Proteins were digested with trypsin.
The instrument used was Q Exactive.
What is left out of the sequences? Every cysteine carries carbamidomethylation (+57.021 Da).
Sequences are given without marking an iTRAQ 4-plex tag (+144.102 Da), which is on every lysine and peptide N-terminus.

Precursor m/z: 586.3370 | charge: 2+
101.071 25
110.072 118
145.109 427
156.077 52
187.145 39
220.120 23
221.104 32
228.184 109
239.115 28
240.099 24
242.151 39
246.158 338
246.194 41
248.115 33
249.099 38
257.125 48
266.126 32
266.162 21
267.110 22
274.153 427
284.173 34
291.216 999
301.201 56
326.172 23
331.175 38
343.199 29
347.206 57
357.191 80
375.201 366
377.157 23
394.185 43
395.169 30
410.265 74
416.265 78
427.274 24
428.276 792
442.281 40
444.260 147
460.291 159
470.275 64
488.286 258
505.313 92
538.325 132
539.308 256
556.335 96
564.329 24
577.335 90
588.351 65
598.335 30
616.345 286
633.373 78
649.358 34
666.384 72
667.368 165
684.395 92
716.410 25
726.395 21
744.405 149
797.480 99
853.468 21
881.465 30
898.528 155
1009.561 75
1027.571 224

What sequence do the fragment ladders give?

The precursor appears at m/z 586.3370 with charge 2+; its neutral mass is 1170.659 Da.

y-ion ladder, read starting at the C-terminus, from H2O plus a proton (19.018):
y1 291.216: +272.198 = K(+144.10)
y2 428.276: +137.060 = H
y3 556.335: +128.059 = Q
y4 684.395: +128.060 = Q
y5 797.480: +113.085 = L/I
y6 898.528: +101.048 = T
Last y ion to MH+: 273.14 = E with the terminal +144.10

b ladder, starting at 1.007 for a proton, read from the N-terminus:
b1 274.153: +273.146 = E with the terminal +144.10
b2 375.201: +101.048 = T
b3 488.286: +113.085 = L/I
b4 616.345: +128.059 = Q
b5 744.405: +128.060 = Q
b6 881.465: +137.060 = H
Between the last b ion and the whole peptide (MH+ - H2O): 272.19 = K(+144.10)

The peptide in the match is ETLQQHK, at 1170.660 Da by calculation. Caveat: nothing in these steps tells L from I.

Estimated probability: 99%
Ions assigned:
y1 291.22
y2 428.28
b1 274.15
intact tag 145.11
b2 375.20
a1 246.16
b4 616.35
b3 488.29
y3-NH3 539.31
y4-NH3 667.37
a3 460.29
y6 898.53
b5 744.41
y3-H2O 538.33
imm H 110.07
y5 797.48
y3 556.34
y4 684.40
precursor-H2O^2+ 577.34
b2-H2O 357.19
y2-H2O 410.27
y4-H2O 666.38
a4 588.35
b3-H2O 470.28
a2 347.21
internal-QQ 257.13
internal-QQH 394.19
internal-LQ 242.15
internal-QH 266.13
b4-H2O 598.34
b6 881.47
internal-TLQ 343.20
imm Q 101.07
a5 716.41
b5-H2O 726.40
a6 853.47